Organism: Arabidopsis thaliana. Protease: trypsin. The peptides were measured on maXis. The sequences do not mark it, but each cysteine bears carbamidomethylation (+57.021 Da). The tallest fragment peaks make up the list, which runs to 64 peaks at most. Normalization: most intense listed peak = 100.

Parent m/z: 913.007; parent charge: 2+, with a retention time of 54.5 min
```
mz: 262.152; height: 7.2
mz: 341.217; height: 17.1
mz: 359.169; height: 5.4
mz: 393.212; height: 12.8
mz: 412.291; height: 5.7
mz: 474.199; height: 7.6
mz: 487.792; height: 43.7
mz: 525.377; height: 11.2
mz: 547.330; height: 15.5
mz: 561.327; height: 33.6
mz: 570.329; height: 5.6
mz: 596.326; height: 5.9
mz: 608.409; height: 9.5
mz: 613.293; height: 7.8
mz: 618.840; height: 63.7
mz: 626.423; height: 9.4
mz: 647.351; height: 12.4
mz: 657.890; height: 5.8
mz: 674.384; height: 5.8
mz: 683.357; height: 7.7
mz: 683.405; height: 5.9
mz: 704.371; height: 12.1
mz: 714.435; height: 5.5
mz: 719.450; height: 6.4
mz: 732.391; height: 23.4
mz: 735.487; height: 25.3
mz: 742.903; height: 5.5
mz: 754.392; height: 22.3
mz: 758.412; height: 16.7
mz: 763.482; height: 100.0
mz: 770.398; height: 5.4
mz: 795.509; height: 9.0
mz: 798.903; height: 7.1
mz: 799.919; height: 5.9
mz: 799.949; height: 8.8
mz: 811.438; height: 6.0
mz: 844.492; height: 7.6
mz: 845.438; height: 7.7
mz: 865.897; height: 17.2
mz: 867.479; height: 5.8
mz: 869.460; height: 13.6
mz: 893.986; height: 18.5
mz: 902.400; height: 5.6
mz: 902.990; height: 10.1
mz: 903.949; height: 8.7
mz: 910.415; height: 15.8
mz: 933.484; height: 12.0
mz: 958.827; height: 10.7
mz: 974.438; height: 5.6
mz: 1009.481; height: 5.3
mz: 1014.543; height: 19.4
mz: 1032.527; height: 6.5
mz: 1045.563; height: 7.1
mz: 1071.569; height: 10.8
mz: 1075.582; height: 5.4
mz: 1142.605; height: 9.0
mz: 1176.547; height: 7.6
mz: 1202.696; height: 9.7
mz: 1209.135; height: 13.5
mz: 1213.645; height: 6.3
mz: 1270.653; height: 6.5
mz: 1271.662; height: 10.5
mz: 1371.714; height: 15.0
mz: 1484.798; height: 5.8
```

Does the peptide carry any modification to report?
The answer is no.

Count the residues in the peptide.
18 residues in total.

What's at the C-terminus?
R, arginine.

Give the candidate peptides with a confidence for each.
1. NILITGAAGFIASHVANR | 0.99

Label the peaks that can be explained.
y5 = 596.326 | y6 = 683.357 | y7 = 754.392 | y8 = 867.479 | y9 = 1014.543 | y10 = 1071.569 | y11 = 1142.605 | y12 = 1213.645 | y13 = 1270.653 | y14 = 1371.714 | y15 = 1484.798 | y15 2+ = 742.903 | b3 = 341.217 | b7 = 683.405